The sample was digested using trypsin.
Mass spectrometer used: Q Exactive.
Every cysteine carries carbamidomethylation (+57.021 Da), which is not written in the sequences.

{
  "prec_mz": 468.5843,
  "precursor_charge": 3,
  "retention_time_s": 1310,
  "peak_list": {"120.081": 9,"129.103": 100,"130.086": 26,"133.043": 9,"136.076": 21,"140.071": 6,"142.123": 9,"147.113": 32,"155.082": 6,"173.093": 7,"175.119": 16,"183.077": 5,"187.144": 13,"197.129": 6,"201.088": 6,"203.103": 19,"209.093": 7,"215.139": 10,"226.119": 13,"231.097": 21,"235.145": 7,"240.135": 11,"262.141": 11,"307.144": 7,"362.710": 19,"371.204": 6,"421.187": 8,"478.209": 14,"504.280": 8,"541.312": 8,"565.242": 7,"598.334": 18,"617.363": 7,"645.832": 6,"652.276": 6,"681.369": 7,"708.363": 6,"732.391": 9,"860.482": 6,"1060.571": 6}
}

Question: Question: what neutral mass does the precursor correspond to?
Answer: 1402.731 Da, where the mass equals 3 times (m/z − 1.00728).

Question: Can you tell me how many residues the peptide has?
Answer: Its length is 12 residues.

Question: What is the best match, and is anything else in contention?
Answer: ITEAEKDINKDK
Reliability: very strong, 99%

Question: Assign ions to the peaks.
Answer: 129.10 is y1-H2O, 147.11 is y1, 130.09 is y1-NH3, 187.14 is a2, 262.14 is y2, 215.14 is b2, 732.39 is y6, 504.28 is y4, 617.36 is y5, 860.48 is y7, 1060.57 is y9, 645.83 is y11^2, 197.13 is b2-H2O

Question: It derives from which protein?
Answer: Lipoprotein (TDE_0420, Q73QM3), residues 173 to 184.